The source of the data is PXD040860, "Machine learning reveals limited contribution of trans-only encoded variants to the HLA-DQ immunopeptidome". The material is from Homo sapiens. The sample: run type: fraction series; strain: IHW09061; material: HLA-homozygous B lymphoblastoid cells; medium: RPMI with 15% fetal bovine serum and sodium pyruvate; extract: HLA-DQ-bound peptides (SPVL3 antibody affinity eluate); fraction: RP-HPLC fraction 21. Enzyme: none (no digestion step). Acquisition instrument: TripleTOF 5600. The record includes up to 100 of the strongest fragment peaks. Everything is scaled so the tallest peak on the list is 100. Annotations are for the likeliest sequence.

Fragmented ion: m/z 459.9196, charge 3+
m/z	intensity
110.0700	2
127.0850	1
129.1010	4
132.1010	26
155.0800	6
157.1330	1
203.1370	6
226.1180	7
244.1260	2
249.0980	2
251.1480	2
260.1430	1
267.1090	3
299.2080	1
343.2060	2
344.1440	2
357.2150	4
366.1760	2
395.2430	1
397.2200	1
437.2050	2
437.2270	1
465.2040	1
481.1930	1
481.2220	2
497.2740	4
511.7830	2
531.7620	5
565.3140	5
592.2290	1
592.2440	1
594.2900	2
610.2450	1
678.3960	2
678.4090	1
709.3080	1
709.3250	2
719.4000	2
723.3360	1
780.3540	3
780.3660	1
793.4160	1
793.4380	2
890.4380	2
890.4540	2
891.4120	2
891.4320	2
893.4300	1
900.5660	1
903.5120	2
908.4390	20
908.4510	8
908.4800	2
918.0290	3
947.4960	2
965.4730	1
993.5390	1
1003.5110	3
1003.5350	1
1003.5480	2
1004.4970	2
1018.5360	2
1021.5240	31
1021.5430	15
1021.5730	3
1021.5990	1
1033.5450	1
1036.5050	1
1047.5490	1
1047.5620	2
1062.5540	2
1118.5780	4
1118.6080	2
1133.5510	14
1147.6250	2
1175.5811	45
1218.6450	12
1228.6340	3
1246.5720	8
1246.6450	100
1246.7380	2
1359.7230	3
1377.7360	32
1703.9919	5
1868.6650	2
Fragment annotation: 110.0700 imm. H, 127.0850 internal PG-CO, 132.1010 y1, 155.0800 internal PG, 203.1370 y2, 226.1180 internal PGA, 249.0980 internal EH-H2O, 251.1480 internal HL, 267.1090 internal EH, 299.2080 b3, 344.1440 internal LDD, 357.2150 y4, 366.1760 internal VEH, 397.2200 b7²⁺, 565.3140 b5, 678.3960 b6, 793.4160 b7, 890.4380 b8-H2O, 891.4120 b8-NH3, 908.4510 b8, 993.5390 a9, 1003.5110 b9-H2O, 1004.4970 b9-NH3, 1021.5240 b9, 1118.5780 b10, 1147.6250 a11, 1175.5811 b11, 1218.6450 a12, 1228.6340 b12-H2O, 1246.6450 b12, 1377.7360 prec
Likeliest peptide: KAVEHLDDLPGAL, confident
Modifications: none; Chemical formula: C61H100N16O20; Calculated mass: 1376.7300 Da; Explained intensity: 68%; Bond coverage: 9 of 12; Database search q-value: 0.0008; Protein match: Hemoglobin subunit alpha (HBA, P01966); Protein's organism: Bos taurus; Observed mass: 1376.737 Da; Residues the ladder does not order: K1-V3, E4-H5